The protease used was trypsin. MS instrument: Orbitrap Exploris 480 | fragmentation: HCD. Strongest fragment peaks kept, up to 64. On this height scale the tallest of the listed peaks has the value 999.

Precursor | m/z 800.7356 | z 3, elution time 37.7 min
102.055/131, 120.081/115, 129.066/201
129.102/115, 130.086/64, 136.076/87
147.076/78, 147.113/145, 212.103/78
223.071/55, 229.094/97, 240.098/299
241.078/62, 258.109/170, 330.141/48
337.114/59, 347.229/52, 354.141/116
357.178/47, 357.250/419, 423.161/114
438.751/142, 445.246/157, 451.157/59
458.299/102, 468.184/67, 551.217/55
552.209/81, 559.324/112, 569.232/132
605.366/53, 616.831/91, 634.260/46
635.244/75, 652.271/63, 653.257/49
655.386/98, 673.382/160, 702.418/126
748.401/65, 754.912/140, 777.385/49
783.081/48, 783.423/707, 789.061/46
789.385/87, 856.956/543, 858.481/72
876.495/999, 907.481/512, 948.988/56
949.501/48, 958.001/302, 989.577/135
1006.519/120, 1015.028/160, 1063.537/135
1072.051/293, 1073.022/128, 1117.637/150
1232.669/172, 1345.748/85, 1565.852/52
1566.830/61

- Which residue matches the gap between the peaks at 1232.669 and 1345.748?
  The gap amounts to 113.079; the matching residue is leucine or isoleucine (L/I) at residue mass 113.084.

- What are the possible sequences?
  - EQNNTTFGYLDQIPFRESLK	99%

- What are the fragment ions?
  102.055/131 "a(1)+", 120.081/115 "imm F", 129.066/201 "unknown"
129.102/115 "y(1)-H2O+", 130.086/64 "y(1)-NH3+", 136.076/87 "imm Y"
147.076/78 "unknown", 147.113/145 "y(1)+", 212.103/78 "unknown"
223.071/55 "unknown", 229.094/97 "int(NN)", 240.098/299 "b(2)-H2O+"
241.078/62 "b(2)-NH3+", 258.109/170 "b(2)+", 330.141/48 "int(NNT)"
337.114/59 "unknown", 347.229/52 "y(3)+", 354.141/116 "b(3)-H2O+"
357.178/47 "int(LDQ)", 357.250/419 "unknown", 423.161/114 "unknown"
438.751/142 "y(7)++", 445.246/157 "unknown", 451.157/59 "unknown"
458.299/102 "unknown", 468.184/67 "b(4)-H2O+", 551.217/55 "unknown"
552.209/81 "unknown", 559.324/112 "y(9)++", 569.232/132 "b(5)-H2O+"
605.366/53 "unknown", 616.831/91 "y(10)++", 634.260/46 "unknown"
635.244/75 "unknown", 652.271/63 "unknown", 653.257/49 "unknown"
655.386/98 "unknown", 673.382/160 "y(11)++", 702.418/126 "unknown"
748.401/65 "unknown", 754.912/140 "y(12)++", 777.385/49 "unknown"
783.081/48 "unknown", 783.423/707 "y(13)++", 789.061/46 "unknown"
789.385/87 "unknown", 856.956/543 "y(14)++", 858.481/72 "y(7)-H2O+"
876.495/999 "y(7)+", 907.481/512 "y(15)++", 948.988/56 "y(16)-H2O++"
949.501/48 "y(16)-NH3++", 958.001/302 "y(16)++", 989.577/135 "y(8)+"
1006.519/120 "y(17)-NH3++", 1015.028/160 "y(17)++", 1063.537/135 "y(18)-NH3++"
1072.051/293 "y(18)++", 1073.022/128 "unknown", 1117.637/150 "y(9)+"
1232.669/172 "y(10)+", 1345.748/85 "y(11)+", 1565.852/52 "y(13)+"
1566.830/61 "unknown"

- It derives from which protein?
  prolyl oligopeptidase (Celly_1179, F0RG41, Cellulophaga lytica), residues 68 to 87.

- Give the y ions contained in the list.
  y1, y3, y7, y8, y9, y10, y11, y12, y13, y14, y15, y16, y17 and y18.